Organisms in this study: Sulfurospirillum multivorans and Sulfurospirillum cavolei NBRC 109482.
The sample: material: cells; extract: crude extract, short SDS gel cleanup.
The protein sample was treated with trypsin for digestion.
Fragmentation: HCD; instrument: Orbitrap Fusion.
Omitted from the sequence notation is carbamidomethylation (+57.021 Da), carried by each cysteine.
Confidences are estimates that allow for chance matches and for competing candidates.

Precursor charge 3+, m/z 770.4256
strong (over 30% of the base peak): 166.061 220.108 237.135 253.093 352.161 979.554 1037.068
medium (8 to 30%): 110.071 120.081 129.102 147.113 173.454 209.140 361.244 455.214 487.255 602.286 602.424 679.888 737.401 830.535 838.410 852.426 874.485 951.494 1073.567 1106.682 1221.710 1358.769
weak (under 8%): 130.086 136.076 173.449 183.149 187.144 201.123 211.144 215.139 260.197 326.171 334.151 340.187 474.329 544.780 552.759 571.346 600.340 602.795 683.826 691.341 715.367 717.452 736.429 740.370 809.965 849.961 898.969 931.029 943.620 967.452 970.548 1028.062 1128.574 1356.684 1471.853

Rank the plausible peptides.
VHDPIEFIHDYLLDKLTIK, secure, 99%

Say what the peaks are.
imm. H 110.07, imm. F 120.08, y1-H2O 129.10, y1-NH3 130.09, imm. Y 136.08, y1 147.11, int PI-CO 183.15, int LT-CO 187.14, a2 209.14, int PI 211.14, int LT 215.14, b2 237.14, int HD 253.09, y2 260.20, int DPI 326.17, b3-H2O 334.15, int PIE 340.19, b3 352.16, y3 361.24, int DPIE 455.21, y4 474.33, int PIEF 487.26, b9^2 544.78, int PIEFI 600.34, y5 602.42, y11^2 679.89, b11^2 683.83, b6 691.34, y6 717.45, y12^2 736.43, y18^3 737.40, b12^2 740.37, y13^2 809.97, y7 830.54, b7 838.41, y14^2 874.49, y15^2 931.03, y8 943.62, b8 951.49, y16-H2O^2 970.55, y16^2 979.55, y17-H2O^2 1028.06, y17^2 1037.07, b18-NH3^2 1073.57, y9 1106.68, y10 1221.71, y11 1358.77, y12 1471.85